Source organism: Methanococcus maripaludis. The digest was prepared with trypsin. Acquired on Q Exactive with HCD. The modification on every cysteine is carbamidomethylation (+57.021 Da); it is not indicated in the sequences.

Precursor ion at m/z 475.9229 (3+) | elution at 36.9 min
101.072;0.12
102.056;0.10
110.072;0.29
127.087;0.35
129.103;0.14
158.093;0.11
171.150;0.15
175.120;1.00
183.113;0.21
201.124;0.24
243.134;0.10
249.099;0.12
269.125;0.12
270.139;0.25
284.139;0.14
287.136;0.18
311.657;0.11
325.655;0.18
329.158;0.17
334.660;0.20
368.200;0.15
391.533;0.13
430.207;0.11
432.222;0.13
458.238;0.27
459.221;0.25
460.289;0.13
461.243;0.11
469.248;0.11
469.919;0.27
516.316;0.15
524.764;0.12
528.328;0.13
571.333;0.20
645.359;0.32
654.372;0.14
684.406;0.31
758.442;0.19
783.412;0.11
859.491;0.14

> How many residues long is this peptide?
12 residues long.

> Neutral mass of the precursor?
Multiplying (m/z − 1.00728) by 3 gives a neutral mass of 1424.747 Da.

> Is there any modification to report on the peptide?
No, there is none to report.

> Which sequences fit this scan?
RGDTHTIEVLER
Reliability: near certain

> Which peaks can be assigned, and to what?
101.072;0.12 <?>
102.056;0.10 <Imm-E>
110.072;0.29 <Imm-H>
127.087;0.35 <?>
129.103;0.14 <?>
158.093;0.11 <y1-NH3>
171.150;0.15 <?>
175.120;1.00 <y1>
183.113;0.21 <?>
201.124;0.24 <?>
243.134;0.10 <internal IE>
249.099;0.12 <?>
269.125;0.12 <?>
270.139;0.25 <?>
284.139;0.14 <b5^2+>
287.136;0.18 <y2-NH3>
311.657;0.11 <?>
325.655;0.18 <b6-H2O^2+>
329.158;0.17 <b3>
334.660;0.20 <b6^2+>
368.200;0.15 <?>
391.533;0.13 <?>
430.207;0.11 <b4>
432.222;0.13 <?>
458.238;0.27 <?>
459.221;0.25 <?>
460.289;0.13 <?>
461.243;0.11 <?>
469.248;0.11 <?>
469.919;0.27 <precursor-H2O^3+>
516.316;0.15 <y4>
524.764;0.12 <?>
528.328;0.13 <?>
571.333;0.20 <?>
645.359;0.32 <y5>
654.372;0.14 <?>
684.406;0.31 <?>
758.442;0.19 <y6>
783.412;0.11 <?>
859.491;0.14 <y7>

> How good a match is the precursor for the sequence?
The expected m/z is 475.9197, making the error +6.8 ppm.